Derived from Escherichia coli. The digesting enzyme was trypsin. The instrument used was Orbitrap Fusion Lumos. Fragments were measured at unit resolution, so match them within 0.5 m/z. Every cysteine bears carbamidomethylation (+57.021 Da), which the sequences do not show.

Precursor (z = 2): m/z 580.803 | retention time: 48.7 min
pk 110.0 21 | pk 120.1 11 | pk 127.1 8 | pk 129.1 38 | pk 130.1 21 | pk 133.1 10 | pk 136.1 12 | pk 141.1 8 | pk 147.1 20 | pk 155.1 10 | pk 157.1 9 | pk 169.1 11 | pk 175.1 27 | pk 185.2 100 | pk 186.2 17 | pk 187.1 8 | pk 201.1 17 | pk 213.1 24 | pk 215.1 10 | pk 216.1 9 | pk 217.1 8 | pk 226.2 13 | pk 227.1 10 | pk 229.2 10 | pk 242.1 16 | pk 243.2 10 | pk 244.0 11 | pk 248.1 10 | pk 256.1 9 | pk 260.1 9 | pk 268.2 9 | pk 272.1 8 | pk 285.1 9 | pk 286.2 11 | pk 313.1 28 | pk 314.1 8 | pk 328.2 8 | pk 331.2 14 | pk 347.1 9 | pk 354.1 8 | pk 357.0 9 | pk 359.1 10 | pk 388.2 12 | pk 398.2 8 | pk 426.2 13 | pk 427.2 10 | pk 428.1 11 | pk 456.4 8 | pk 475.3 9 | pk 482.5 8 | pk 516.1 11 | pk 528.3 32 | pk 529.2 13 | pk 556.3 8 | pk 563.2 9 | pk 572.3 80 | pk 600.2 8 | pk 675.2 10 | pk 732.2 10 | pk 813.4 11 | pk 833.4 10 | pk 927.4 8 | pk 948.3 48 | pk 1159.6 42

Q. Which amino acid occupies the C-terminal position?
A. Lysine (K)

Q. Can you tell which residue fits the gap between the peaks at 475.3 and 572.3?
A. Peak-to-peak difference 97.0; matches proline (P), residue mass 97.1.

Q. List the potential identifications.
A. VIDTCPSGALK, 99%

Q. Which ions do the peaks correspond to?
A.
147.1 y1
260.1 y2
331.2 y3
388.2 y4
475.3 y5
572.3 y6
732.2 y7
833.4 y8
948.3 y9
213.1 b2
328.2 b3
129.1 y1-18
242.1 y2-18
313.1 y3-18
185.2 a2

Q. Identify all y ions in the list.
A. y1, y2, y3, y4, y5, y6, y7, y8 and y9.